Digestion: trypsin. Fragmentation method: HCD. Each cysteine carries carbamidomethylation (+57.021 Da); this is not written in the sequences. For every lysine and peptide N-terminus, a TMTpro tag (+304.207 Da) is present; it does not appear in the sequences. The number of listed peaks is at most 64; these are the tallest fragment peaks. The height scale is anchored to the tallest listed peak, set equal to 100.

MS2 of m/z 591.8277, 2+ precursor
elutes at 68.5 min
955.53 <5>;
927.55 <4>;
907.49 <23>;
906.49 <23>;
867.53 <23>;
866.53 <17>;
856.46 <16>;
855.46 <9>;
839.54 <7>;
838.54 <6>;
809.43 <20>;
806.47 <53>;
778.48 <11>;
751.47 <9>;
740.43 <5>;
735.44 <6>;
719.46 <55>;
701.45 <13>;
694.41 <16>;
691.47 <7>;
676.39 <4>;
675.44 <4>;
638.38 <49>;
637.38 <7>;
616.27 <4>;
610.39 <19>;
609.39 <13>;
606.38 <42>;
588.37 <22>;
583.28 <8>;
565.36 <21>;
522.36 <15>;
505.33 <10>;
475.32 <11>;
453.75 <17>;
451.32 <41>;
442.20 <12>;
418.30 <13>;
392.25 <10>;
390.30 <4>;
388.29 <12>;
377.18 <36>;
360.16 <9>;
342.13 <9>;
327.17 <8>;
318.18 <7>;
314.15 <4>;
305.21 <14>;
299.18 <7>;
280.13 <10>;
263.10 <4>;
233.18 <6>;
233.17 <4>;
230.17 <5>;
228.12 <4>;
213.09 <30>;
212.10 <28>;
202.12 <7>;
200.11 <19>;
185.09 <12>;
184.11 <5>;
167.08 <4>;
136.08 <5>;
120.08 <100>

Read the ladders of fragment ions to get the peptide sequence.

The precursor at m/z 591.8277, charge 2+, has a neutral mass of 1181.641 Da.

b series read N-terminus first; origin at a proton (1.007):
b1 418.30: +417.29 = L/I with the terminal +304.21
b2 475.32: +57.02 = G
b3 638.38: +163.06 = Y
b4 735.44: +97.06 = P
b5 806.47: +71.03 = A
Gap from the last b ion to MH+ - H2O: 358.17 = a stretch that the mass alone does not identify

Combined: LGYPA[358.17]. These steps give only the mass of each gap. Read L as L or I.

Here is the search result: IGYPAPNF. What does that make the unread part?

The gap of 358.17 is PNF, calculated 358.164.
The peptide's calculated mass is 1181.641 Da.

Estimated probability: 99%
Marked peaks:
imm. F: 120.08
imm. Y: 136.08
y2-17: 263.10
y2: 280.13
cleaved tag: 305.21
y3-17: 360.16
y3: 377.18
a1: 390.30
b1: 418.30
b2: 475.32
a3: 610.39
b3: 638.38
b4: 735.44
a5: 778.48
b5: 806.47